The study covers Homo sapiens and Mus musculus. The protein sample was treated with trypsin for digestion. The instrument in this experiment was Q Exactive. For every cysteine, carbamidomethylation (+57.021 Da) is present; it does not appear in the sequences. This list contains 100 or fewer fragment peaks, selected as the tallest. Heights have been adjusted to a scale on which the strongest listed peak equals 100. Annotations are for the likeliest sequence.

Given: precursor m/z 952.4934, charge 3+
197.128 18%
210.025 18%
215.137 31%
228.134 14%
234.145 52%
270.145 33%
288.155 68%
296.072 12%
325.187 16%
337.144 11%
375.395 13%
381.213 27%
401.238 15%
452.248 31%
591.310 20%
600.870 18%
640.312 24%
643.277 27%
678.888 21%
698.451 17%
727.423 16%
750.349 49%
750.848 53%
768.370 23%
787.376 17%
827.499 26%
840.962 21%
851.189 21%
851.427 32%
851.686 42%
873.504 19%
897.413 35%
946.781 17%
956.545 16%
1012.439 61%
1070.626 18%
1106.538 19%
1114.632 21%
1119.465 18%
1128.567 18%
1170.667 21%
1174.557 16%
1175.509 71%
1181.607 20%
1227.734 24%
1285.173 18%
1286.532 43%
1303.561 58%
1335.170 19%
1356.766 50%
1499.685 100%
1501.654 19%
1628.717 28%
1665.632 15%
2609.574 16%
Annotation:
1499.685  y13
1175.509  y10
288.155  b3
1012.439  y9
1303.561  y11
750.848  y13^2+ 13C
234.145  y2
1356.766  b12
750.349  y13^2+
1286.532  y11-NH3
897.413  y8
270.145  b3-H2O
452.248  y4
215.137  int TL
1628.717  y14
643.277  y11-H2O^2+
381.213  y3
640.312  y6
1227.734  b11
768.370  y7
1114.632  b10
678.888  b12^2+
873.504  b8
1335.170  y23^2+
1128.567  b20-NH3^2+
197.128  int PV
727.423  b13^2+
325.187  int PVQ
401.238  b4
228.134  int VQ
Proposed peptides: {"SVTLESKKQLIEPVQYDEQGMAFSK": "90%"}
Mods: none
Calculated monoisotopic mass: 2854.4423 Da
Bond coverage: 17 of 24
Protein match: Small ribosomal subunit protein uS9m (MRPS9, P82933)
Protein's organism: Homo sapiens
Order not shown by the fragments: S1-V2, E5-K8, Q9-L10, G20-M21, S24-K25